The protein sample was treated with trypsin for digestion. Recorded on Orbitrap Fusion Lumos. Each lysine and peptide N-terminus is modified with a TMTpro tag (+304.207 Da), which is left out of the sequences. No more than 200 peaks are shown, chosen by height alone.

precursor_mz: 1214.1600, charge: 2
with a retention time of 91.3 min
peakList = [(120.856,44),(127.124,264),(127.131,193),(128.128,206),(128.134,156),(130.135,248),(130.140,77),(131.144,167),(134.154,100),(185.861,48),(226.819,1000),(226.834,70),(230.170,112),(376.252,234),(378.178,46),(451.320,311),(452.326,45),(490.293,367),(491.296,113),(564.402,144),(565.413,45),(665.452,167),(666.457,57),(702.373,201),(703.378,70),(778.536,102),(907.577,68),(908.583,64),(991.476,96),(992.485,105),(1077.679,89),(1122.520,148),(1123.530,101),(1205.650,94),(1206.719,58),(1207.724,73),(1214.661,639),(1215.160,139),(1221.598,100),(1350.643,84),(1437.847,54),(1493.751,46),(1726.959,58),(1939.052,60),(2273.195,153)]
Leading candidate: ANPDMSAMVEGIELTLK
Certainty: 70%
Also possible: ANPDMASMVEGIELTLK, 25%
Measured neutral mass: 2426.305 Da
Peak annotations under the best match: tag reporter at 127.124, tag reporter at 127.131, tag reporter at 128.128, tag reporter at 128.134, tag reporter at 130.135, tag reporter at 130.140, tag reporter at 131.144, tag reporter at 134.154, b1 at 376.252, y1 at 451.320, y1 isotope at 452.326, b2 at 490.293, b2 isotope at 491.296, y2 at 564.402, y3 at 665.452, y3 isotope at 666.457, b4 at 702.373, b4 isotope at 703.378, y4 at 778.536, y5 at 907.577, y5 isotope at 908.583, b7 at 991.476, b7 isotope at 992.485, y7 at 1077.679, b8 at 1122.520, b8 isotope at 1123.530, parent-NH3^2+ at 1205.650, y8 at 1206.719, y8 isotope at 1207.724, b9 at 1221.598, b10 at 1350.643